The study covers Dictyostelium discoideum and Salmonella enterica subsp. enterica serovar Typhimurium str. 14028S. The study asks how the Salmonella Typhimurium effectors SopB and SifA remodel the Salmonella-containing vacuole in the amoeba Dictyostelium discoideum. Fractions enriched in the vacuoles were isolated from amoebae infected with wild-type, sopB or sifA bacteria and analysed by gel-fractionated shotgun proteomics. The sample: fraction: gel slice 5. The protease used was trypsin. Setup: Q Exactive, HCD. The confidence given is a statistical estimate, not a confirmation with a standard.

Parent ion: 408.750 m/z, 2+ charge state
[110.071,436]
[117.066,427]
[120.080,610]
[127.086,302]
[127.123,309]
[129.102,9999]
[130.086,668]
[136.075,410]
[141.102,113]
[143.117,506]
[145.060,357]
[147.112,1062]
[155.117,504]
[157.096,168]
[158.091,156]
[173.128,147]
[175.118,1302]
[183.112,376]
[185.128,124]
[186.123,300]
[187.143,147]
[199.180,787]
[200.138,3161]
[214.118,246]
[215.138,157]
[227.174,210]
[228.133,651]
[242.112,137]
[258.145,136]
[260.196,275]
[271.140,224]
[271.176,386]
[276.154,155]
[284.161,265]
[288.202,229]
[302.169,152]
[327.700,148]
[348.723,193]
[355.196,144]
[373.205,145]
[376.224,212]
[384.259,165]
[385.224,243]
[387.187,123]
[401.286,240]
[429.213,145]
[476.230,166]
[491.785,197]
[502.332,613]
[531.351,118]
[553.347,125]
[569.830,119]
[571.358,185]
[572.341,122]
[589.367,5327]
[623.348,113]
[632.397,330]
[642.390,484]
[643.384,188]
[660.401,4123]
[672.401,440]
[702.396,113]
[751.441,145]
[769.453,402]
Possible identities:
#1 (cam)-VASTLLR (prob. 0.85)
PTMs: carbamidomethylation on the N-terminus
Elemental formula: C35H65N11O11
Theoretical neutral mass: 815.4865 Da
Intensity explained: 71%
Organism: Dictyostelium discoideum
Annotated peaks:
129.10 a1
157.10 b1
158.09 y1-NH3
175.12 y1
187.14 int(TL-CO)
199.18 int(LL-CO)
200.14 a2
215.14 int(TL)
227.17 int(LL)
228.13 b2
271.18 y2-NH3
284.16 int(STL-H2O)
288.20 y2
302.17 int(STL)
373.21 int(ASTL)
384.26 y3-NH3
401.29 y3
502.33 y4
571.36 y5-H2O
572.34 y5-NH3
589.37 y5
660.40 y6